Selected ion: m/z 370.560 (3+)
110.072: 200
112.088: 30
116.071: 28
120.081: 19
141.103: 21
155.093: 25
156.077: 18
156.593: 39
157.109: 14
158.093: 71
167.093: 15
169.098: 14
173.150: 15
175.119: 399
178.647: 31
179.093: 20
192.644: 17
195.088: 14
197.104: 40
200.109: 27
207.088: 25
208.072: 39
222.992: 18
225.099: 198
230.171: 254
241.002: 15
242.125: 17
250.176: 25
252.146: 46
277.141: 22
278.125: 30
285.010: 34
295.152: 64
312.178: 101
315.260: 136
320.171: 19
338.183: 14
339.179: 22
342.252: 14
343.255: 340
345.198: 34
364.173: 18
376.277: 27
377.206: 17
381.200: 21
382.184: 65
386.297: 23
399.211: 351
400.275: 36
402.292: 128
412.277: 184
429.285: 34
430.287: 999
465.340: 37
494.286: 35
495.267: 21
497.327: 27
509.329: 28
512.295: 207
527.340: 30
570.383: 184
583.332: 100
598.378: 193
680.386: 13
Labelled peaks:
110.072 → Imm-H
112.088 → Imm-R-17
141.103 → int. PA-28
156.593 → y2^2+
157.109 → y1-18
158.093 → y1-17
169.098 → int. PA
175.119 → y1
197.104 → int. SH-28
200.109 → y3^2+
207.088 → int. SH-18
225.099 → int. SH
230.171 → intact tag
295.152 → y2-17
312.178 → y2
315.260 → a1
320.171 → int. LSH-18
338.183 → int. LSH
343.255 → b1
381.200 → y3-18
382.184 → y3-17
399.211 → y3
402.292 → a2
412.277 → b2-18
430.287 → b2
494.286 → y4-18
495.267 → y4-17
509.329 → b3-18
512.295 → y4
527.340 → b3
570.383 → a4
583.332 → y5
598.378 → b4
680.386 → y6
Proposed sequence: [+229.1629]-LSPALSHR (high)
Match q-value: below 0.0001
Source protein: Myopalladin (Mypn, Q5DTJ9)
Residues: 1041-1048

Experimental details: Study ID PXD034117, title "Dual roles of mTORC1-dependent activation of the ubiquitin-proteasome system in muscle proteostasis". Source organism: Mus musculus. Sample details: material: skeletal muscle. Digestion was done with trypsin. The experiment used Q Exactive HF as its mass spectrometer.